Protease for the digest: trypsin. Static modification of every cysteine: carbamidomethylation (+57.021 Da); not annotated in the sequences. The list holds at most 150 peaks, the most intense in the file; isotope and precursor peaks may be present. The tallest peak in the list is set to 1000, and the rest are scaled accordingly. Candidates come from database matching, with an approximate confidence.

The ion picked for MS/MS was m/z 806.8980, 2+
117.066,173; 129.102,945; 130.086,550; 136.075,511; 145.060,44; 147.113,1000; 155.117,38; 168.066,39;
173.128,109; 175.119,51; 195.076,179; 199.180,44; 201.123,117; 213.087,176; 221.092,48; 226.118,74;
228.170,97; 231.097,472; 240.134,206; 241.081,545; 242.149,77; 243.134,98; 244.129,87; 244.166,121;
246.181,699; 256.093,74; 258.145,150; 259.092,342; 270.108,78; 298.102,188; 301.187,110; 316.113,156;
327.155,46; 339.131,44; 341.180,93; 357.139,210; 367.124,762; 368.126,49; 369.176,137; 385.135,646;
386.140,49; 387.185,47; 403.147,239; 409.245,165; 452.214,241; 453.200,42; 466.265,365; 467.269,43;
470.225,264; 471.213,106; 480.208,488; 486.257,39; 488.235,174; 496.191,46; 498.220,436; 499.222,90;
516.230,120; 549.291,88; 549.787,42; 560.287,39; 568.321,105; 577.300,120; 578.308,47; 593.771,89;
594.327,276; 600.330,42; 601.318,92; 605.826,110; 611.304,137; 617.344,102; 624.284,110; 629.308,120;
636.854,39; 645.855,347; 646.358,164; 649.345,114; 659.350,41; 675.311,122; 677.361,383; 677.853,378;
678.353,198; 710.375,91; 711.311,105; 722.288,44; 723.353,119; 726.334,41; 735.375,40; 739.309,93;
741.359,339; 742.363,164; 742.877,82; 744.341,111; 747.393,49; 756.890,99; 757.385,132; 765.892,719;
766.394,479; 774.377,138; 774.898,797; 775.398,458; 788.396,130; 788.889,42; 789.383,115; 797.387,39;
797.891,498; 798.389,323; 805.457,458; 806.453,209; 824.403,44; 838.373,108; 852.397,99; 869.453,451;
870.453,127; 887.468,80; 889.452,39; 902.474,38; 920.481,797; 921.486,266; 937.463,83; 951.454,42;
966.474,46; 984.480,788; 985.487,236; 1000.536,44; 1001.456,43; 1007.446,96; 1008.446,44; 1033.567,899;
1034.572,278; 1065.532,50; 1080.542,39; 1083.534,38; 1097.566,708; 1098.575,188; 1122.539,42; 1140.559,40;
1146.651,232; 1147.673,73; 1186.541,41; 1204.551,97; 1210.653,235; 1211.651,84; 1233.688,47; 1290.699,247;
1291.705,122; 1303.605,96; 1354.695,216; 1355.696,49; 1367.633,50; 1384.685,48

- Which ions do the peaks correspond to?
  147.113: y1, 246.181: y2, 409.245: y3, 466.265: y4, 594.327: y5, 741.359: y6, 869.453: y7, 984.480: y8, 1097.566: y9, 549.291: y9++, 1210.653: y10, 605.826: y10++, 649.345: y11++, 1354.695: y12, 677.853: y12++, 259.092: b2, 316.113: b3, 403.147: b4, 516.230: b5, 629.308: b6, 744.341: b7, 1204.551: b11, 129.102: y1-H2O, 130.086: y1-NH3, 228.170: y2-H2O, 577.300: y5-NH3, 677.361: y6-CH4SO, 805.457: y7-CH4SO, 920.481: y8-CH4SO, 966.474: y8-H2O, 1033.567: y9-CH4SO, 1080.542: y9-NH3, 1146.651: y10-CH4SO, 1233.688: y11-CH4SO, 617.344: y11-CH4SO++, 1290.699: y12-CH4SO, 645.855: y12-CH4SO++, 241.081: b2-H2O, 298.102: b3-H2O, 385.135: b4-H2O, 498.220: b5-H2O, 611.304: b6-H2O, 726.334: b7-H2O, 1001.456: b9-H2O, 1083.534: b10-CH4SO, 1140.559: b11-CH4SO, 1186.541: b11-H2O, 593.771: b11-H2O++, 675.311: b12-H2O++, 231.097: a2, 488.235: a5, 601.318: a6, 774.898: p-CH4SO++, 797.891: p-H2O++, 117.066: internal GS-CO, 145.060: internal GS, 173.128: internal SL-CO, 201.123: internal SL, 221.092: internal GY, 240.134: internal GSL-H2O, 244.129: internal DK, 258.145: internal GSL, 387.185: internal EGSL, 136.075: imm Y, 386.140: b4-H2O isotope, 467.269: y4 isotope, 499.222: b5-H2O isotope, 578.308: y5-NH3 isotope, 646.358: y12-CH4SO++ isotope, 678.353: y12++ isotope, 742.363: y6 isotope, 775.398: p-CH4SO++ isotope, 798.389: p-H2O++ isotope, 870.453: y7 isotope, 921.486: y8-CH4SO isotope, 985.487: y8 isotope, 1034.572: y9-CH4SO isotope, 1098.575: y9 isotope, 1211.651: y10 isotope, 1291.705: y12-CH4SO isotope, 1355.696: y12 isotope

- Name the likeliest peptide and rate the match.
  {"EEGSLLDKM(+15.99)QGYVK": "confident"}

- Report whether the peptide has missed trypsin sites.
  1 altogether: after K8.

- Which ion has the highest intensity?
  m/z 147.113 is labelled y1, which refers to the last residue (K), charge 1+.

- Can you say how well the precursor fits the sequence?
  Against the calculated m/z of 806.8980, the error is 0.0 ppm.